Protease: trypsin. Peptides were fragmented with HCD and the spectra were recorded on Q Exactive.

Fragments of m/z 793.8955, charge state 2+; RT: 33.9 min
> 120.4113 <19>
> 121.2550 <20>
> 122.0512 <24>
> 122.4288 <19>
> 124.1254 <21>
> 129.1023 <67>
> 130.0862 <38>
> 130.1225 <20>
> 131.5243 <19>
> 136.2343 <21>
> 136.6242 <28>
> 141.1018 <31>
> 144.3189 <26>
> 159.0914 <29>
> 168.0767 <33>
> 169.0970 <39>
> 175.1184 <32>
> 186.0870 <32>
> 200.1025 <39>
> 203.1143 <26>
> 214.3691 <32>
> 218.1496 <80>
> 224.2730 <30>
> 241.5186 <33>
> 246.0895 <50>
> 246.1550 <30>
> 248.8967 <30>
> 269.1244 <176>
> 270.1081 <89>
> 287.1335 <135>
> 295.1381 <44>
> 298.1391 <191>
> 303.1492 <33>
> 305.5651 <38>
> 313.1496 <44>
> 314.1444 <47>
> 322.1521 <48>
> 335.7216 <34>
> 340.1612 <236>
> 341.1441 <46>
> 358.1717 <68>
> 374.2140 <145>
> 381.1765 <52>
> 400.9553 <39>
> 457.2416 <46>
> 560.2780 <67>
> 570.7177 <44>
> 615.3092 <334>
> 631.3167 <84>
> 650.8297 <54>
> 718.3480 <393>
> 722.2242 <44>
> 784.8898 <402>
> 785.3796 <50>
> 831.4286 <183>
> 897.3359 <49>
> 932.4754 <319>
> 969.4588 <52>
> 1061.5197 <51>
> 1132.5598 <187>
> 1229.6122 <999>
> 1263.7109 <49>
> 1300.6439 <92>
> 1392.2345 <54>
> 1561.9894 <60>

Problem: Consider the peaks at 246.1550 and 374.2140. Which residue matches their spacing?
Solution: The distance between the peaks is 128.0590, which fits the residue mass of glutamine (Q), 128.0586.

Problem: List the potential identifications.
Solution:
1. QGTAPAETLSAADQAR (confidence 99%)

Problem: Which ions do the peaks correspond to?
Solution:
- int. AP-CO, 141.1018
- b2-H2O, 168.0767
- int. AP, 169.0970
- y1, 175.1184
- b2, 186.0870
- int. QA, 200.1025
- y2, 246.1550
- b3-H2O, 269.1244
- b3-NH3, 270.1081
- b3, 287.1335
- int. PAE, 298.1391
- b4-H2O, 340.1612
- b4-NH3, 341.1441
- b4, 358.1717
- y3, 374.2140
- y5, 560.2780
- y12^2, 615.3092
- y6, 631.3167
- y13^2, 650.8297
- y7, 718.3480
- p-H2O^2, 784.8898
- p-NH3^2, 785.3796
- y8, 831.4286
- y9, 932.4754
- y10, 1061.5197
- y11, 1132.5598
- y12, 1229.6122
- y13, 1300.6439

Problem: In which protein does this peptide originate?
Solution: Cytochrome c-type biogenesis protein (THSYN_22420, A0A2K8UDA8), residues 132 to 147.